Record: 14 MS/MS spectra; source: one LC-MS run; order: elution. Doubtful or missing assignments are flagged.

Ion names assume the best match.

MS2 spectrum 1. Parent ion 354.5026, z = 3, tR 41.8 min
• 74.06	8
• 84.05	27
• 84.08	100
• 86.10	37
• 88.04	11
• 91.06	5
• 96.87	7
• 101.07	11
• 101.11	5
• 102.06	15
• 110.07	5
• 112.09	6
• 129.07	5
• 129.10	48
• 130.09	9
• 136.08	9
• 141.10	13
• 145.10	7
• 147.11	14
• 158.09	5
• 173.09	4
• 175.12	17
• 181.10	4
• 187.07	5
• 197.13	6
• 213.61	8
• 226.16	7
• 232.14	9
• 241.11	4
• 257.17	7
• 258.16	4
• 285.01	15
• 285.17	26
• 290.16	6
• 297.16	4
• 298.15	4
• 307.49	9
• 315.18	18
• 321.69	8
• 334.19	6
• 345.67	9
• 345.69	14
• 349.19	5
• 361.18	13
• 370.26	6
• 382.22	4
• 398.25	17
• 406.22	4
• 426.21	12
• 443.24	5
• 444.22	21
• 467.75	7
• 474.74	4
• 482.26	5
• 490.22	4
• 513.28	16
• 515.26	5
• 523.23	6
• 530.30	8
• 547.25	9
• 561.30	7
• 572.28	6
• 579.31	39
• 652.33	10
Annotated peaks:
Imm-T 74.06
Imm-E-H2O 84.05
Imm-E 102.06
Imm-R-NH3 112.09
b3 2+ 158.09
y1 175.12
y3 2+ 181.10
b4-H2O 2+ 213.61
y2 232.14
b2 258.16
b3-H2O 297.16
b3-NH3 298.15
b3 315.18
y3 361.18
b4-H2O 426.21
b4 444.22
y4 490.22
b5 515.26
y5 547.25
b6 572.28
Match: RTGEAGEEGR
Match probability: 0.99

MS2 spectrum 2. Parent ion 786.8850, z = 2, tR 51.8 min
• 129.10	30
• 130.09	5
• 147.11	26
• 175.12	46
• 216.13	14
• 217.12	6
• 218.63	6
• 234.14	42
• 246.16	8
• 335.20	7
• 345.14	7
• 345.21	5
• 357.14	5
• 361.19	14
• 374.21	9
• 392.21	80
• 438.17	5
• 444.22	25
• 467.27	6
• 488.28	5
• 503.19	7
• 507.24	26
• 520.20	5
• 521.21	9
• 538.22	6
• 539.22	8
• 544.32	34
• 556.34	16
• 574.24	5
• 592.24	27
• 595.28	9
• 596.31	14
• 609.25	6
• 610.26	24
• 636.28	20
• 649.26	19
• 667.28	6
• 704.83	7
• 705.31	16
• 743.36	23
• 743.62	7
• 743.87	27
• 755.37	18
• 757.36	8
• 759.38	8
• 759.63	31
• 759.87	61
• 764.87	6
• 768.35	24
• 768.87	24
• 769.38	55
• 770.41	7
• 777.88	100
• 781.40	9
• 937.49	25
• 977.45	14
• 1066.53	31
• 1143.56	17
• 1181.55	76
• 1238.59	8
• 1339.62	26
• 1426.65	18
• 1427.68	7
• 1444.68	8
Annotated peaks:
y1-H2O 129.10
y1-NH3 130.09
y1 147.11
y2-H2O 216.13
y2-NH3 217.12
y2 234.14
y3 335.20
y4-H2O 374.21
y4 392.21
b4 467.27
y5 507.24
b5 596.31
y6 636.28
b14-H2O 2+ 704.83
b14-NH3 2+ 705.31
parent-H2O 2+ 777.88
b7 781.40
b9 937.49
y10 977.45
b10 1066.53
b11 1181.55
b13 1339.62
b14 1426.65
Match: [+26.0157]-RGQVEGQGVEDGTSK
Match probability: 0.45
Other possibilities: something unlisted - 0.55

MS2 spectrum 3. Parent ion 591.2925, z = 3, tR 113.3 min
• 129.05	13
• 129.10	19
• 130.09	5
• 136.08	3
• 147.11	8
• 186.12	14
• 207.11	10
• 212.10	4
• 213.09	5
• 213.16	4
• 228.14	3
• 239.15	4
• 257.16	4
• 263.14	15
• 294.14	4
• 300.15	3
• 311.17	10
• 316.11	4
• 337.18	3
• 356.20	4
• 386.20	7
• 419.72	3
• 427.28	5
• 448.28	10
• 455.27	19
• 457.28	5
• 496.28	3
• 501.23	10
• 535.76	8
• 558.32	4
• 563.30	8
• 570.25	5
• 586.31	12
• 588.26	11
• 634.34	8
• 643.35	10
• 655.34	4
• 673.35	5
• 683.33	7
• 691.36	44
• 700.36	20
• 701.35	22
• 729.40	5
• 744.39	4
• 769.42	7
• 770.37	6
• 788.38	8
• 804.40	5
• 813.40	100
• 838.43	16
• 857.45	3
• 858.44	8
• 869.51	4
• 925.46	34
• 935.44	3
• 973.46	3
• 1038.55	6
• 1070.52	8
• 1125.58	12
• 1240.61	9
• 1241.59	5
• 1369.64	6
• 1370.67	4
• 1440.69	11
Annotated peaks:
y1-H2O 129.10
y1-NH3 130.09
Imm-Y 136.08
y1 147.11
b3 356.20
a4 427.28
b4 455.27
y4 496.28
y9 2+ 535.76
a5 558.32
b5 586.31
y5 643.35
b6-NH3 683.33
b6 700.36
y6 744.39
y7 858.44
y8 973.46
y9 1070.52
Match: RQAVMNPDNTFYSVK picked at isotope +2
Match probability: 0.85
Other possibilities: RQAVMN[+0.9840]PDNTFYSVK picked at isotope +1 - 0.05
Either deamidation, or the instrument picked a heavier isotope.

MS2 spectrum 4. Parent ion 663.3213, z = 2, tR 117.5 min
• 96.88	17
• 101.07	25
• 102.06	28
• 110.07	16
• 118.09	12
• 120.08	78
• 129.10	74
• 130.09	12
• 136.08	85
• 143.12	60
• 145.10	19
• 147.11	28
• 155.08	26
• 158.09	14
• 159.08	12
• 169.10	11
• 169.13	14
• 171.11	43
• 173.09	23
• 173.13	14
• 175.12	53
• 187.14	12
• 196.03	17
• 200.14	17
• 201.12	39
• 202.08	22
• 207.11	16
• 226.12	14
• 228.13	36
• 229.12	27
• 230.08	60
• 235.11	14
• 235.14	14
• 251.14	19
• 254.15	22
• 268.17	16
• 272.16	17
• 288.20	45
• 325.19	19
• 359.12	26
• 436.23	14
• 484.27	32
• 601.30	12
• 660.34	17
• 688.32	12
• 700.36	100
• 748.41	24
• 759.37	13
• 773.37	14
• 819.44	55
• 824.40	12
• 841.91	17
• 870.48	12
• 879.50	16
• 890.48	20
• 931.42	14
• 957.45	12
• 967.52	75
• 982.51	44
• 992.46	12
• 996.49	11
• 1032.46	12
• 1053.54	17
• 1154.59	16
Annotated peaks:
Imm-E 102.06
y1-NH3 158.09
y1 175.12
a2 202.08
b2 230.08
int PGL 268.17
y2 288.20
b3 359.12
y9 2+ 484.27
y6 700.36
y9 967.52
Match: [+57.0215]-GDEPGLPEADIR
Match probability: 0.60
Other possibilities: GD[+57.0215]EPGLPEADIR - 0.10; something unlisted - 0.30
Same sequence; the site is what is uncertain.

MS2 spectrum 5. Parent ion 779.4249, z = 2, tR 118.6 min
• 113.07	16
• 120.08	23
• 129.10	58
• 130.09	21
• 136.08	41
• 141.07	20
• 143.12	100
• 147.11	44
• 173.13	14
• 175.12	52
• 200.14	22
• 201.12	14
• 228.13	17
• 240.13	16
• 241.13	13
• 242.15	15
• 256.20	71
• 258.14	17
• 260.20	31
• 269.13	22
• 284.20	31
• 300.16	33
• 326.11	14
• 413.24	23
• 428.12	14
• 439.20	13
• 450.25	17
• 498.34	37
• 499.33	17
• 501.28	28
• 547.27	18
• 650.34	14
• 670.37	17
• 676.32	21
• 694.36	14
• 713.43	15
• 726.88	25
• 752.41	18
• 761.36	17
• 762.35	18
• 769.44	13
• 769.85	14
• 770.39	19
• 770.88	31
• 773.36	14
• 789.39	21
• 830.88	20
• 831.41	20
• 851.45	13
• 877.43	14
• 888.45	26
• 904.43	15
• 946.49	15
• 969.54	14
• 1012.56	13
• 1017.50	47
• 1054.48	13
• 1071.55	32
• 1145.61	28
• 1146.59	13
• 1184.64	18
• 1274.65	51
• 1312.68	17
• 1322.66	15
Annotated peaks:
y1-H2O 129.10
y1-NH3 130.09
a1 143.12
y1 147.11
a2 256.20
y2 260.20
b2 284.20
int IEG 300.16
b3 413.24
y5 547.27
b5 670.37
y6 676.32
y12 2+ 694.36
b6-NH3 752.41
b6 769.44
y7 789.39
y8 888.45
y9 1017.50
y10 1145.61
y11 1274.65
Match: [+57.0215]-ILEKEVIEGDDLK
Match probability: 0.90

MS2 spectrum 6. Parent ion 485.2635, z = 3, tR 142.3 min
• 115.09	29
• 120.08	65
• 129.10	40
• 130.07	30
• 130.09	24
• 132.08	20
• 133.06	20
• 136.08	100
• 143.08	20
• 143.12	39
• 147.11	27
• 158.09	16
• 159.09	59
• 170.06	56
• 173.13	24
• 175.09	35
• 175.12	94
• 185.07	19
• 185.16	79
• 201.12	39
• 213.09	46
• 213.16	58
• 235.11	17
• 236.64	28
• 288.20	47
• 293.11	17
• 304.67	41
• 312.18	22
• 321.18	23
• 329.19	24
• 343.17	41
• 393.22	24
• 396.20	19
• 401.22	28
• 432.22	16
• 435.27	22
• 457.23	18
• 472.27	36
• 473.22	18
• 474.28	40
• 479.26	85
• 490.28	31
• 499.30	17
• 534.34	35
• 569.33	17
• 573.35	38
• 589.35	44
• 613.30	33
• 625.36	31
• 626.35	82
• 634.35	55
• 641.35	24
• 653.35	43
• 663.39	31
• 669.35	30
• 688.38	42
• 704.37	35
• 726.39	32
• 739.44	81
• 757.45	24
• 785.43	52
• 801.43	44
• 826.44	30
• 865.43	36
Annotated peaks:
y1-NH3 158.09
Imm-W 159.09
y1 175.12
y2 288.20
y6 2+ 401.22
b3 457.23
y3-H2O 472.27
parent-H2O 3+ 479.26
y3 490.28
y4 589.35
a5 625.36
y10 2+ 634.35
b5 653.35
y5 704.37
y6 801.43
b7 865.43
Match: WNRPVPDVW[+15.9949]LR
Match probability: 0.65
Other possibilities: something unlisted - 0.35

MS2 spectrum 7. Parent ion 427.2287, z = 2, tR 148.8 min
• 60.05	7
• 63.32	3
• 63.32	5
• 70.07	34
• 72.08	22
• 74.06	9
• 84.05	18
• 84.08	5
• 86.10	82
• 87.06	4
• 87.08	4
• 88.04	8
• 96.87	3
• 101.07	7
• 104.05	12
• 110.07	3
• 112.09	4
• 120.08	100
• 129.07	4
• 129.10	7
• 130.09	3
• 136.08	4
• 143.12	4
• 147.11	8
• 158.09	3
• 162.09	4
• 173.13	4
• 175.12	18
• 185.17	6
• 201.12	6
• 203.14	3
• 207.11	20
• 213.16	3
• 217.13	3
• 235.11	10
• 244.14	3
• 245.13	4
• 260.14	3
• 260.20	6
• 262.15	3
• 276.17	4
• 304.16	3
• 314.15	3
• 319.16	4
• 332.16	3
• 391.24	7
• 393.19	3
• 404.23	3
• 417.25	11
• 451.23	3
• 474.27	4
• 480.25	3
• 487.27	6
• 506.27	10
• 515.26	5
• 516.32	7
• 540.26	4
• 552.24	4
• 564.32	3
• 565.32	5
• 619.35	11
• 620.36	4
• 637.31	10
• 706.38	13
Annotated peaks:
Imm-S 60.05
Imm-K-NH3 84.08
Imm-L/I 86.10
Imm-M 104.05
Imm-F 120.08
y1-H2O 129.10
y1-NH3 130.09
y1 147.11
int SL-CO 173.13
int SL 201.12
a2 207.11
b2 235.11
y2 260.20
y3 391.24
y4 506.27
y5 619.35
y6 706.38
Match: FSLN[+0.9840]MLK
Match probability: 0.95

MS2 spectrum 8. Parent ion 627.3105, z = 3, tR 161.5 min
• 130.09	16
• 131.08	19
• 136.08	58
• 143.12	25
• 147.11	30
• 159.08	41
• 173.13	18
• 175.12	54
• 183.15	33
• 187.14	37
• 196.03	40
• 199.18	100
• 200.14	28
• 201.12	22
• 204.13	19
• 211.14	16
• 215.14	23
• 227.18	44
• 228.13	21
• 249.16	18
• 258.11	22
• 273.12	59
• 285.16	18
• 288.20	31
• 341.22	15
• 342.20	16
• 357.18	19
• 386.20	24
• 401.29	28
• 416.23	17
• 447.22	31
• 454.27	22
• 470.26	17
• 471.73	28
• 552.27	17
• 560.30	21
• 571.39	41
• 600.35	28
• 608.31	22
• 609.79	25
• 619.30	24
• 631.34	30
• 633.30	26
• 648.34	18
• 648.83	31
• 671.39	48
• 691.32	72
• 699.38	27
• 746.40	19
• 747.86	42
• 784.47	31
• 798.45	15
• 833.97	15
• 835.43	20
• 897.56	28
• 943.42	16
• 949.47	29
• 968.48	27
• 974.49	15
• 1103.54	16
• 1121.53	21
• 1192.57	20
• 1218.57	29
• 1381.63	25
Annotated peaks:
y1-NH3 130.09
a2 131.08
Imm-Y 136.08
y1 147.11
b2 159.08
b3 273.12
int GNL 285.16
int NLL 341.22
int DLL 342.20
b4 386.20
y8 2+ 552.27
y9 2+ 609.79
y4 633.30
y10 2+ 691.32
y11 2+ 747.86
y7 974.49
y8 1103.54
y9 1218.57
y10 1381.63
Match: TGNLLYDEDLLH[+57.0215]YEK
Match probability: 0.60
Other possibilities: TGNLLYDEDLLHYE[+57.0215]K - 0.10; something unlisted - 0.30
Same sequence; the site is what is uncertain.

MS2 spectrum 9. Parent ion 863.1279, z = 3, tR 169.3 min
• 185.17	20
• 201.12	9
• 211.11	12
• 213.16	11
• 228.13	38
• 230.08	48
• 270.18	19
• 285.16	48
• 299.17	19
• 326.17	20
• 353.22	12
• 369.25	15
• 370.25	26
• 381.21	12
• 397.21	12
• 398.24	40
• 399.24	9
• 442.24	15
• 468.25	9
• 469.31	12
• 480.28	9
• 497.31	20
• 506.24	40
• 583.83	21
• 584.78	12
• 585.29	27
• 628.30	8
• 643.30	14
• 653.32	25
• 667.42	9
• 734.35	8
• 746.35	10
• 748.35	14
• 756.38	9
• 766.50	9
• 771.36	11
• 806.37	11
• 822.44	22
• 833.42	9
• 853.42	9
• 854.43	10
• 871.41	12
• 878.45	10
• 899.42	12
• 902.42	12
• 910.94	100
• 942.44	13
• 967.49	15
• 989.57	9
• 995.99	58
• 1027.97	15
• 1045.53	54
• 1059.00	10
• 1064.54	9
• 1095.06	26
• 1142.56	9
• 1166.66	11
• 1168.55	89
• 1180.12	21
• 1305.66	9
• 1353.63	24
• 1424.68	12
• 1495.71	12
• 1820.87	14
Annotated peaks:
int LV-CO 185.17
b2-NH3 211.11
int LV 213.16
b2 228.13
int GLV 270.18
b3 285.16
int QGL 299.17
int PLD 326.17
int GLVV 369.25
a4 370.25
b4-NH3 381.21
int PLDA 397.21
b4 398.24
int PLDAA 468.25
a5 469.31
b5-NH3 480.28
b5 497.31
y10 2+ 584.78
y4 585.29
y14 2+ 748.35
y6 771.36
y7 899.42
y17-NH3 2+ 902.42
y17 2+ 910.94
y18 2+ 967.49
y19 2+ 995.99
y20 2+ 1045.53
y21 2+ 1095.06
y10 1168.55
y23 2+ 1180.12
y12 1353.63
y13 1424.68
y14 1495.71
y17 1820.87
Match: VQGLVVGLPLDAAGQPTAQADHC[+57.0215]LR picked at isotope +1
Match probability: 0.90

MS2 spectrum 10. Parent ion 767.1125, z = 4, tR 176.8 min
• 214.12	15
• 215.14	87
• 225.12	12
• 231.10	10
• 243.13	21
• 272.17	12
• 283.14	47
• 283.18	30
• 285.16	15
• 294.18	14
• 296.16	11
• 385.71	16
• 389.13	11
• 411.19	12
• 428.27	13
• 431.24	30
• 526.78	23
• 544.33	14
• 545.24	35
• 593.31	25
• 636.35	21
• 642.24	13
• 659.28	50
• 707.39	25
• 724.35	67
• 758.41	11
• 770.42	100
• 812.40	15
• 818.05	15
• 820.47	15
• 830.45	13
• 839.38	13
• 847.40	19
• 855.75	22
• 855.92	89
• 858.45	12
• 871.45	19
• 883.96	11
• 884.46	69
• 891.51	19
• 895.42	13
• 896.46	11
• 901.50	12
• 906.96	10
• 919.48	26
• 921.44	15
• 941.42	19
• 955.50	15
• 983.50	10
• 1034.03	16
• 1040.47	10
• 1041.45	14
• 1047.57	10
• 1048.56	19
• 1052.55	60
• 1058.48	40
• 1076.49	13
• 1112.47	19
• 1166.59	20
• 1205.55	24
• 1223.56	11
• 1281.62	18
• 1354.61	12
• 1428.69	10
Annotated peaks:
a2 215.14
y5 3+ 225.12
b2 243.13
int PGQ 283.14
int PGK 283.18
y2 294.18
b3-H2O 296.16
y6 2+ 385.71
int ADSD 389.13
b4-H2O 411.19
y3 431.24
y9 2+ 526.78
y4 544.33
int PGQFD 545.24
int PGKYF 593.31
int PGQFDN 659.28
int PGKYFM 724.35
y6 770.42
y15-NH3 2+ 847.40
y15 2+ 855.92
y7 884.46
b9-H2O 895.42
y16 2+ 921.44
y8 955.50
y9 1052.55
b10-H2O 1058.48
b10 1076.49
y10 1166.59
b11-H2O 1205.55
b11 1223.56
y11 1281.62
b12 1354.61
y12 1428.69
Match: EIADSDPGKYFMPGQFDNPANPEIHFK picked at isotope +1
Match probability: 0.99

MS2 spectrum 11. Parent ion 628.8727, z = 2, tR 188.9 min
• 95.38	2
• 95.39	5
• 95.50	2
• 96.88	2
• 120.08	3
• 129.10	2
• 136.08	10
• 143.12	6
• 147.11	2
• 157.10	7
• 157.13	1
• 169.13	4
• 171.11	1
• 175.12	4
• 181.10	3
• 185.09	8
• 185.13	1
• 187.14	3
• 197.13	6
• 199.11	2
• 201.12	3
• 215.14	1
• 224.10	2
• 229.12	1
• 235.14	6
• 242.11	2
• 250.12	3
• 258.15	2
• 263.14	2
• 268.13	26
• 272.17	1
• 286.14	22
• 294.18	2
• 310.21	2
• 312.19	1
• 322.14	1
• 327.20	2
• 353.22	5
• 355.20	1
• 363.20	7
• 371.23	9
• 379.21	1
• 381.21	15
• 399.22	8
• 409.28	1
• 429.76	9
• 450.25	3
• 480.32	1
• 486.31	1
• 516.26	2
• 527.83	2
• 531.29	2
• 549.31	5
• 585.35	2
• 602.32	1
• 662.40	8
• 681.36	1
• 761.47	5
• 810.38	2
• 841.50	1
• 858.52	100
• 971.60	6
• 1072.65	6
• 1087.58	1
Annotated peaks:
Imm-F 120.08
int VA-CO 143.12
a2 157.10
int PV-CO 169.13
int VA 171.11
y1 175.12
int PT-H2O 181.10
b2 185.09
int TL-CO 187.14
int PV 197.13
int PT 199.11
int TL 215.14
a3 258.15
b3-H2O 268.13
b3 286.14
int PTL-H2O 294.18
int LPV 310.21
int PTL 312.19
a4 371.23
y3 379.21
b4-H2O 381.21
b4 399.22
int PVIV 409.28
y8 2+ 429.76
y4 450.25
int PVIVA 480.32
y9 2+ 486.31
y10-H2O 2+ 527.83
y5 549.31
y11 2+ 585.35
y6 662.40
y7 761.47
y8-NH3 841.50
y8 858.52
y9 971.60
y10 1072.65
Match: SPTLPVIVAFGR
Match probability: 0.99

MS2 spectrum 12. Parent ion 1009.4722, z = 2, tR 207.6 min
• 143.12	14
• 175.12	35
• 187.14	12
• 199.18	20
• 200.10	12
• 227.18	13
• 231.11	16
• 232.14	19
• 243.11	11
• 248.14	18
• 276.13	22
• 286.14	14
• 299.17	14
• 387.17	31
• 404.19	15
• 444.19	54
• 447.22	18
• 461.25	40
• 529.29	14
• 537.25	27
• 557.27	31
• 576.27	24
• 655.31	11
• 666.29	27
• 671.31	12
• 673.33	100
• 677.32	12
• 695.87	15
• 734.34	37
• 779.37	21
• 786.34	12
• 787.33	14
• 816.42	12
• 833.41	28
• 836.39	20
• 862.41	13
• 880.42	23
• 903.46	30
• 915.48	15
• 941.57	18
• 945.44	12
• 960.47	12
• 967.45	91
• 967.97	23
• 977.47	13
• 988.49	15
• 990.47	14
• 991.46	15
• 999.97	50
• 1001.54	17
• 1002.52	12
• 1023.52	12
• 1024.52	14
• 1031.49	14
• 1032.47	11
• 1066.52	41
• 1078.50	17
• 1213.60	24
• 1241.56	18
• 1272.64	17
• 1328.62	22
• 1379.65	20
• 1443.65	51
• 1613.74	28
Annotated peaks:
y1 175.12
a2 248.14
b2 276.13
int GID 286.14
int QGI 299.17
b3-NH3 387.17
b3 404.19
b4-NH3 444.19
y4 537.25
b5-NH3 557.27
y5 666.29
b6-H2O 671.31
y6 779.37
b7-H2O 786.34
b7-NH3 787.33
y7-CH4SO 816.42
y7-H2O 862.41
y7 880.42
y8-CH4SO 903.46
y8 967.45
parent-H2O 2+ 999.97
y9-CH4SO 1002.52
b9-H2O 1032.47
y9 1066.52
y10 1213.60
y11 1328.62
y12-CH4SO 1379.65
y12 1443.65
y14 1613.74
Match: QFQGIDDFVSTLETM[+15.9949]NR picked at isotope +1
Match probability: 0.99

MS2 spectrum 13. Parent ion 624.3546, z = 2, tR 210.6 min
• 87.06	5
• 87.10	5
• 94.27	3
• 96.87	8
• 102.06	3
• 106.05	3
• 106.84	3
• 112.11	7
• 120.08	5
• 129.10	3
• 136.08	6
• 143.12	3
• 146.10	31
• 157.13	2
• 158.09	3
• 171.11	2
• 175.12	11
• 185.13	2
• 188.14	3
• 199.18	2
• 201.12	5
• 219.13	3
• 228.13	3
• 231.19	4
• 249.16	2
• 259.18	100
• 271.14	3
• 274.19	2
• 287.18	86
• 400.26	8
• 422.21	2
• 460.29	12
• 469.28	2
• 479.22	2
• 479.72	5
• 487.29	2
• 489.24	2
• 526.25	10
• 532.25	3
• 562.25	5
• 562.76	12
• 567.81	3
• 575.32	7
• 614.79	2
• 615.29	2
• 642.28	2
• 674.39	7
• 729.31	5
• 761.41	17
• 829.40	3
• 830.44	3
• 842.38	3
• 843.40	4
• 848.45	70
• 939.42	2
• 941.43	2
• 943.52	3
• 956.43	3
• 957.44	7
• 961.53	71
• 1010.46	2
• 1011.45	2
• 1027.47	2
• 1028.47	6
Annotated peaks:
a1 112.11
Imm-F 120.08
y1-NH3 158.09
y1 175.12
int IS 201.12
a2 259.18
y2 274.19
b2 287.18
b3 400.26
y4 460.29
b4-H2O 469.28
b4 487.29
y5 575.32
y6 674.39
y7 761.41
y8-H2O 830.44
y8 848.45
y9-H2O 943.52
y9 961.53
Match: [+26.0157]-IFISSVDSVVR
Match probability: 0.55
Other possibilities: something unlisted - 0.45

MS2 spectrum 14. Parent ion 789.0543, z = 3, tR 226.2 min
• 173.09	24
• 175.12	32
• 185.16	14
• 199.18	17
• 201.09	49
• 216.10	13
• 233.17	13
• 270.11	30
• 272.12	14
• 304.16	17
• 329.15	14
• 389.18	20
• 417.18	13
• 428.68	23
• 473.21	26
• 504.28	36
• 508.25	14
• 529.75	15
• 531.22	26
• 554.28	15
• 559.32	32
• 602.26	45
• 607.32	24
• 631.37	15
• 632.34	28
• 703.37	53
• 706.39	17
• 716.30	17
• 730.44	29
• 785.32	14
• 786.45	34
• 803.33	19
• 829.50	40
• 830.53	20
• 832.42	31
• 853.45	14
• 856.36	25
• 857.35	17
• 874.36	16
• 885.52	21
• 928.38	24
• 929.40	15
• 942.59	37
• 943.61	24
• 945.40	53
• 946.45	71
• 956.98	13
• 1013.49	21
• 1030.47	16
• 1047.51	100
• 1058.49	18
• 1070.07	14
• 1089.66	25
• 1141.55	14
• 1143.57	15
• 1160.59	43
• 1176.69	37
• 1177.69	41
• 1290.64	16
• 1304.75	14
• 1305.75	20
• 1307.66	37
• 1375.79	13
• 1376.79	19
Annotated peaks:
int EA-CO 173.09
y1 175.12
int EA 201.09
int TN 216.10
b3 270.11
y2 304.16
int EAQ 329.15
a4 389.18
b4 417.18
y4 504.28
b5 531.22
b6 602.26
y5 632.34
y6 703.37
b7 716.30
b8-H2O 785.32
b8 803.33
y7 832.42
b9-H2O 856.36
b9-NH3 857.35
b9 874.36
b10-NH3 928.38
b10 945.40
y8 946.45
y9 1047.51
b11 1058.49
y10-NH3 1143.57
y10 1160.59
y11-NH3 1290.64
y11 1307.66
Match: [+26.0157]-AGDFNANSAAIFLTNEAQSLER
Match probability: 0.55
Other possibilities: something unlisted - 0.45

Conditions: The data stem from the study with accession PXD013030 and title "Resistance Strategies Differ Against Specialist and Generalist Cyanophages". Proteins extracted in 2% SDC with sonication, reduced, alkylated and digested twice with trypsin, desalted on C18 tips; label-free reverse-phase nanoLC (180 min gradient) on a Q Exactive Plus, positive mode, top-10 HCD. The sample: organism: Synechococcus; treatment: cyanophage infection. Protease used: trypsin. Fragmentation was carried out by HCD.